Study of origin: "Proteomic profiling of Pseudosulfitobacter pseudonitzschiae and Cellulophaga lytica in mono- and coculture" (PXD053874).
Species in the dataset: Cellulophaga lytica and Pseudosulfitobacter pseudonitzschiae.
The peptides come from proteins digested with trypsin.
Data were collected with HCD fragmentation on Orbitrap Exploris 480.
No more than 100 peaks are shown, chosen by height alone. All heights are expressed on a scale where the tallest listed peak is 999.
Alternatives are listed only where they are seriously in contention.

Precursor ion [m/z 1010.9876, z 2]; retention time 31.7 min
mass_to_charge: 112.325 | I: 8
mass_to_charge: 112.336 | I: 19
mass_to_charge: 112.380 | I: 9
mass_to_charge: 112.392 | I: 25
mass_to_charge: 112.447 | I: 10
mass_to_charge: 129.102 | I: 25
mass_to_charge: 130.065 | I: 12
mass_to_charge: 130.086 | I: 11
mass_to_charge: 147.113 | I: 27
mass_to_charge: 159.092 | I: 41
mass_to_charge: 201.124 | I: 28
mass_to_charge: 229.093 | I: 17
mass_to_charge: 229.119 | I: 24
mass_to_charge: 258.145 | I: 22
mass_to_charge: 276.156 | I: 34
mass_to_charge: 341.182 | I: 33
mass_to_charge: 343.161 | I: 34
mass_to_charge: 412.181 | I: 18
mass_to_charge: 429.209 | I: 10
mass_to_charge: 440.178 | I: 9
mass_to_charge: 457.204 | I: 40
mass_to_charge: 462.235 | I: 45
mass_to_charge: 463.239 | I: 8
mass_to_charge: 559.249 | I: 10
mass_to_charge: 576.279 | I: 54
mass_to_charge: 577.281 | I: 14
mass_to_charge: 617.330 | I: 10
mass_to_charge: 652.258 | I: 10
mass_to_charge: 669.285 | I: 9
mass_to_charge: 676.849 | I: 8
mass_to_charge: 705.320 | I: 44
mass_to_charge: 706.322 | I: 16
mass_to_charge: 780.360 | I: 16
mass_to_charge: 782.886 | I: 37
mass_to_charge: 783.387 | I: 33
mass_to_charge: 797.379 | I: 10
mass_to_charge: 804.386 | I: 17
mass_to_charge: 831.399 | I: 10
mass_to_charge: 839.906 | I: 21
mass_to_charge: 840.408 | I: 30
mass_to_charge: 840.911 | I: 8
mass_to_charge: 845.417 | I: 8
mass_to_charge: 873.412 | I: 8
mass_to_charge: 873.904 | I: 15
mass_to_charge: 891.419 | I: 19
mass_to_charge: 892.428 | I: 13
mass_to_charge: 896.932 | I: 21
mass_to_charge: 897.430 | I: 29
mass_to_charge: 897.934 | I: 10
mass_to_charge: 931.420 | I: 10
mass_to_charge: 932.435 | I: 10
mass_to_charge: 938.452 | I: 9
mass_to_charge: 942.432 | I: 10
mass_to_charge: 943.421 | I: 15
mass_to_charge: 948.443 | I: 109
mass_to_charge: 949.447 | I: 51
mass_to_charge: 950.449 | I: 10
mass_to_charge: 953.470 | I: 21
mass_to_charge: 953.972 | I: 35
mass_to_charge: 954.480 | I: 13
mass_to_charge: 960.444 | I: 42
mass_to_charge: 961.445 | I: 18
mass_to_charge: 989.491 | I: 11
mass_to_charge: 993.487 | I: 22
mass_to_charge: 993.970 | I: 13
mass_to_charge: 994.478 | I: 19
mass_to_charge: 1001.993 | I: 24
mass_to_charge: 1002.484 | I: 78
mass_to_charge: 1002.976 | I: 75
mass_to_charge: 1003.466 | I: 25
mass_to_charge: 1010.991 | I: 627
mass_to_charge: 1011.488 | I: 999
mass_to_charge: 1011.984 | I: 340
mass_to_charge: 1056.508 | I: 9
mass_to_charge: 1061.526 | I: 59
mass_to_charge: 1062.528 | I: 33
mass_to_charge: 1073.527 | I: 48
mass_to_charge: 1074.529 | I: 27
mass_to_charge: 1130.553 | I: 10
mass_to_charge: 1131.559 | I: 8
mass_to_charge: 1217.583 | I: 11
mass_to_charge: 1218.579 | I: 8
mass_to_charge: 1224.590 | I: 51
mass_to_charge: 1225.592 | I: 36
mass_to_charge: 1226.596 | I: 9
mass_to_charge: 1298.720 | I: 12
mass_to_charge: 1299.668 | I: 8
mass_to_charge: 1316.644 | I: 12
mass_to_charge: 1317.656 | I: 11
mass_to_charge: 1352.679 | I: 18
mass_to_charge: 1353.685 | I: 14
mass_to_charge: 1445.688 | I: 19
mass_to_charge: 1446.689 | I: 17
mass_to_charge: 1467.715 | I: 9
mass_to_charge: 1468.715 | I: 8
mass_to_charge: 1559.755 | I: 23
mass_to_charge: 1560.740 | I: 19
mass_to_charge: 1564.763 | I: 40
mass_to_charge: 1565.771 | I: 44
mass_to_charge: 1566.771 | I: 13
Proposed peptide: DLNNPDKYIGSVENWEK
Chance of being right: 0.99
Next best: nothing close
Calculated mass: 2019.9538 Da
Bond coverage: 16 of 16
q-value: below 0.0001
Protein match: Threonine--tRNA ligase (thrS, F0RHF8)
Neutral mass: 2019.961 Da
Residues the ladder does not order: none
Assigned peaks:
| m/z | ion |
|---|---|
| 147.113 | y1 |
| 276.156 | y2 |
| 462.235 | y3 |
| 576.279 | y4 |
| 705.320 | y5 |
| 804.386 | y6 |
| 891.419 | y7 |
| 948.443 | y8 |
| 1061.526 | y9 |
| 1224.590 | y10 |
| 1352.679 | y11 |
| 676.849 | y11^2 |
| 1467.715 | y12 |
| 1564.763 | y13 |
| 782.886 | y13^2 |
| 839.906 | y14^2 |
| 896.932 | y15^2 |
| 953.470 | y16^2 |
| 229.119 | b2 |
| 343.161 | b3 |
| 457.204 | b4 |
| 669.285 | b6 |
| 797.379 | b7 |
| 960.444 | b8 |
| 1073.527 | b9 |
| 1130.553 | b10 |
| 1217.583 | b11 |
| 1316.644 | b12 |
| 1445.688 | b13 |
| 873.412 | b15^2 |
| 129.102 | y1-18 |
| 130.086 | y1-17 |
| 258.145 | y2-18 |
| 559.249 | y4-17 |
| 931.420 | y8-17 |
| 831.399 | y14-17^2 |
| 440.178 | b4-17 |
| 652.258 | b6-17 |
| 942.432 | b8-18 |
| 943.421 | b8-17 |
| 1056.508 | b9-17 |
| 201.124 | a2 |
| 429.209 | a4 |
| 1010.991 | precursor^2 |
| 229.093 | internal-NN |
| 341.182 | internal-PDK |
| 617.330 | internal-PDKYI |
| 159.092 | W immonium |
| 463.239 | y3 iso1 |
| 577.281 | y4 iso1 |
| 706.322 | y5 iso1 |
| 783.387 | y13^2 iso1 |
| 840.408 | y14^2 iso1 |
| 840.911 | y14^2 iso2 |
| 892.428 | y7 iso1 |
| 897.430 | y15^2 iso1 |
| 897.934 | y15^2 iso2 |
| 949.447 | y8 iso1 |
| 950.449 | y8 iso2 |
| 953.972 | y16^2 iso1 |
| 954.480 | y16^2 iso2 |
| 961.445 | b8 iso1 |
| 1011.488 | precursor^2 iso1 |
| 1011.984 | precursor^2 iso2 |
| 1062.528 | y9 iso1 |
| 1074.529 | b9 iso1 |
| 1131.559 | b10 iso1 |
| 1218.579 | b11 iso1 |
| 1225.592 | y10 iso1 |
| 1226.596 | y10 iso2 |
| 1317.656 | b12 iso1 |
| 1353.685 | y11 iso1 |
| 1446.689 | b13 iso1 |
| 1468.715 | y12 iso1 |
| 1565.771 | y13 iso1 |
| 1566.771 | y13 iso2 |